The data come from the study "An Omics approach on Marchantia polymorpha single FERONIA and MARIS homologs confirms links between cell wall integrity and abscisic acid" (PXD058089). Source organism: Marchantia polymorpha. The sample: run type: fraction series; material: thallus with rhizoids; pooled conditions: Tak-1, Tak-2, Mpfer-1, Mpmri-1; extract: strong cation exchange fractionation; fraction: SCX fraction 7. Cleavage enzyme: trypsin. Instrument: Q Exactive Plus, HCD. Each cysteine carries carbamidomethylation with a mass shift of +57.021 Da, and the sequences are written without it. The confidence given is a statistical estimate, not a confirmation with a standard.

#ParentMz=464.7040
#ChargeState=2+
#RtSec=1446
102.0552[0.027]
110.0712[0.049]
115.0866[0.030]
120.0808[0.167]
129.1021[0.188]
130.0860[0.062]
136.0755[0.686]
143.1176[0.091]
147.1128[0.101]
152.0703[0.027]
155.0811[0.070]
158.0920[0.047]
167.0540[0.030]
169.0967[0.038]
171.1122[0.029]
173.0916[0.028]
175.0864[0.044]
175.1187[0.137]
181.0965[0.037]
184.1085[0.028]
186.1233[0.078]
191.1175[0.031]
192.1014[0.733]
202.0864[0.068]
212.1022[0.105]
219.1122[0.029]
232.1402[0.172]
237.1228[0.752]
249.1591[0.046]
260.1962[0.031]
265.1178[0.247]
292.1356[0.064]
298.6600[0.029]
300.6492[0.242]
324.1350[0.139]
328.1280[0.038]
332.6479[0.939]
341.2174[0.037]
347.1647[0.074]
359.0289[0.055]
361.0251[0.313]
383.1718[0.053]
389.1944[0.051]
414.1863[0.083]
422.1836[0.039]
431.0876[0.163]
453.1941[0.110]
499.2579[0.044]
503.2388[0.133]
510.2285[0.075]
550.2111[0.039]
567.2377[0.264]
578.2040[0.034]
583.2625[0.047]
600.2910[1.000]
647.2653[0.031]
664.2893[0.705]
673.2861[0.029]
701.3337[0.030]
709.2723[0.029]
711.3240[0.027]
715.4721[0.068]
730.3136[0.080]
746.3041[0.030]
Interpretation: YTPNMM[+15.9949]R
Confidence: 0.55
Next best: YTPNM[+15.9949]MR, 0.45
The fragments leave the site open.
Organism: Marchantia polymorpha
Observed mass: 927.393 Da
Assignments, assuming the first:
175.1187  y1
453.1941  y3
567.2377  y4
664.2893  y5
332.6479  y5 2+
383.1718  y6 2+
265.1178  b2
158.0920  y1-NH3
389.1944  y3-CH4SO
503.2388  y4-CH4SO
550.2111  y4-NH3
600.2910  y5-CH4SO
647.2653  y5-NH3
300.6492  y5-CH4SO 2+
324.1350  y5-NH3 2+
701.3337  y6-CH4SO
237.1228  a2
184.1085  internal PN-CO
212.1022  internal PN
136.0755  imm. Y